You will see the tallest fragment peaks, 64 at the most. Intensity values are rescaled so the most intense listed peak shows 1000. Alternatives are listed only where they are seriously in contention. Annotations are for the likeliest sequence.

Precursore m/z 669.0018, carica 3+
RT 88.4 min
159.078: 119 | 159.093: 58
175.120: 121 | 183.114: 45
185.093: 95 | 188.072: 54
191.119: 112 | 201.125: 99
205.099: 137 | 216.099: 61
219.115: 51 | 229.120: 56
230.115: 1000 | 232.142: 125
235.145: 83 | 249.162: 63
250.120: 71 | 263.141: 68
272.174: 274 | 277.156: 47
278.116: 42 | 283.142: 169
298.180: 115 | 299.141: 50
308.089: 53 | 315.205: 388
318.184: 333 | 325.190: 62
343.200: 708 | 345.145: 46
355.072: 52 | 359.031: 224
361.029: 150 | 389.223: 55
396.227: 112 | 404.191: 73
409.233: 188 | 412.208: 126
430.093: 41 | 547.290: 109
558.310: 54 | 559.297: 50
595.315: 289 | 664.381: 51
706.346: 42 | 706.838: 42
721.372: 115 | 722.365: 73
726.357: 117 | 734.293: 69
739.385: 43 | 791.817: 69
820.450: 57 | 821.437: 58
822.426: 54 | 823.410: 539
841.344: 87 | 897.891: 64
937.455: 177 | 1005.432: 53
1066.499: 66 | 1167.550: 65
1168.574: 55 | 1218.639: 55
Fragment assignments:
y1 +R	175.120
y2 +P	272.174
y3 +H	409.233
y4 +W	595.315
y5 +M	726.357
y6 +P	823.410
y6++	412.208
y7 +N	937.455
y8 +E	1066.499
y9 +T	1167.550
b5	739.385
b2-NH3	283.142
b3-NH3	396.227
b4-H2O	558.310
b4-NH3	559.297
b5-H2O	721.372
b6-H2O	820.450
internal TEN	345.145
immonium W	159.093
Leading candidate: QK[Carbamyl]LYYVTENPMWHPR - 0.55; or [Carbamyl]-QKLYYVTENPMWHPR - 0.30; or something unlisted - 0.15
The doubt is over which residue is modified.
Measured neutral mass: 2003.984 Da

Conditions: Species in the dataset: Ixodes scapularis and Oryctolagus cuniculus. The sample: extract: urea protein extract, trypsin digest. Digested with trypsin. The measurements were made on Q Exactive HF.